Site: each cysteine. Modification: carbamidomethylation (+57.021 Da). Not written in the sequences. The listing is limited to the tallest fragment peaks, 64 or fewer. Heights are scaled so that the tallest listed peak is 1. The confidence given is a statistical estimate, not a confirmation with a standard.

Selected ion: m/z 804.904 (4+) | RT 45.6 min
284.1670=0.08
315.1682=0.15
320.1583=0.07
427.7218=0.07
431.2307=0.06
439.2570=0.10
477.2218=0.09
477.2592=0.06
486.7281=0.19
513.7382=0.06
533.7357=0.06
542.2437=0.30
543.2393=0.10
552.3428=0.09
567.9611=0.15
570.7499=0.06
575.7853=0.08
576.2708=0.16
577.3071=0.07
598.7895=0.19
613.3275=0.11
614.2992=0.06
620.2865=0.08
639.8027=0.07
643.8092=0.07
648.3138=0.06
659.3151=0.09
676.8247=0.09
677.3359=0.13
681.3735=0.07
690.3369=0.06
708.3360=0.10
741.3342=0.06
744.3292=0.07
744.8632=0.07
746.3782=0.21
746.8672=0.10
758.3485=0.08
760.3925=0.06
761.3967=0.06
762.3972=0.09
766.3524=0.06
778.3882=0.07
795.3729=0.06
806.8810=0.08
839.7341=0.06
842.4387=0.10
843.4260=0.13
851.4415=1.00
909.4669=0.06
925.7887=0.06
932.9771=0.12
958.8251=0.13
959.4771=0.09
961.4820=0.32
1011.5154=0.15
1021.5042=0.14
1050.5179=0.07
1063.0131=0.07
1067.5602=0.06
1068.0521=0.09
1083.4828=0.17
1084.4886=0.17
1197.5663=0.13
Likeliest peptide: GGDITYHGPGQIVGYPILDLENFFTDIHK - 99%
Elemental formula: C149H218N36O44
Monoisotopic mass: 3215.5928 Da
Matched intensity: 54%
Bonds covered: 14 of 28
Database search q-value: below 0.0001
Order taken from the database: G1-I4, T5-H7, G8-Q11, L18-L20, N22-F23, T25-I27, H28-K29
Matched peaks:
284.1670	y2
320.1583	VGY internal
533.7357	b11-NH3++
542.2437	b11++
567.9611	y14+++
575.7853	y9++
598.7895	b12++
613.3275	y5
639.8027	b13-NH3++
648.3138	b13++
676.8247	b14++
681.3735	PILDLE internal
744.3292	b7
746.3782	y12++
760.3925	y6
806.8810	b16++
842.4387	y14-H2O++
851.4415	y14++
932.9771	y15++
958.8251	y25+++
961.4820	y16++
1021.5042	y8
1067.5602	y18++
1083.4828	b11
1084.4886	b11 isotope

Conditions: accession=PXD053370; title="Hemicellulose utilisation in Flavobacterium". Sample species: Flavobacterium sp. F52. Whole-cell proteomics of Flavobacterium strains grown on xyloglucan versus glucose as sole carbon source to identify the machinery for xyloglucan utilisation. Triplicate cultures were compared by label-free quantification, revealing an induced polysaccharide utilisation locus (XyGUL). The sample: strain: DSM2064 (UW101); material: whole cells; medium: minimal A medium with glucose. The peptides come from proteins digested with trypsin. Measurements were performed with Orbitrap Fusion as the instrument.